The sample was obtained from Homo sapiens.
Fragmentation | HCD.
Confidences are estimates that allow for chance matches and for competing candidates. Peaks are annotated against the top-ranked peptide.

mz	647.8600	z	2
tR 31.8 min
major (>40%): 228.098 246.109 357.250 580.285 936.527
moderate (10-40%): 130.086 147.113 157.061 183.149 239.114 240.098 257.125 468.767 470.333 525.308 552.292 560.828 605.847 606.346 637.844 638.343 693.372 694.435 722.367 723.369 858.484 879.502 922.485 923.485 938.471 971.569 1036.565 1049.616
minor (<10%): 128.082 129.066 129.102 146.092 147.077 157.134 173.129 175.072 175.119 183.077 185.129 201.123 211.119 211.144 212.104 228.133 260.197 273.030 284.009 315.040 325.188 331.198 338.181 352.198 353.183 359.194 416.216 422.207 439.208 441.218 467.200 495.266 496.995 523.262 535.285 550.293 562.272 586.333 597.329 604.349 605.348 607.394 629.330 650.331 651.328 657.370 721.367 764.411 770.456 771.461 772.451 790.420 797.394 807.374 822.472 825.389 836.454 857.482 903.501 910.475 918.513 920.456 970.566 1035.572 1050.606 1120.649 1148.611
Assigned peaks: 147.113 (y1 +K), 260.197 (y2 +I), 357.250 (y3 +P), 470.333 (y4 +L), 607.394 (y5 +H), 694.435 (y6 +S), 822.472 (y7 +Q), 879.502 (y8 +G), 936.527 (y9 +G), 468.767 (y9^2+), 1049.616 (y10 +L), 525.308 (y10^2+), 1120.649 (y11 +A), 560.828 (y11^2+), 604.349 (y12^2+ +S), 175.072 (b2 +SS), 246.109 (b3 +A), 359.194 (b4 +L), 416.216 (b5 +G), 825.389 (b9), 938.471 (b10 +L), 1148.611 (b12 +PI), 129.102 (y1-H2O), 130.086 (y1-NH3), 918.513 (y9-H2O), 157.061 (b2-H2O), 228.098 (b3-H2O), 807.374 (b9-H2O), 920.456 (b10-H2O), 147.077 (a2), 331.198 (a4), 797.394 (a9), 910.475 (a10), 157.134 (AL-CO internal), 183.149 (LP-CO internal), 185.129 (AL internal), 211.144 (LP internal), 228.133 (LGG internal), 338.181 (SHL internal)
Sequence: SSALGGQSHLPIK
Match probability: 99%
Modified residues: none
Chemical formula: C56H95N17O18
Explained intensity: 55%
Bond coverage: 12 of 12
From protein: Transducin-like enhancer protein 4 (TLE4, Q04727)
Organism: Homo sapiens
Residues whose order the peaks leave open: none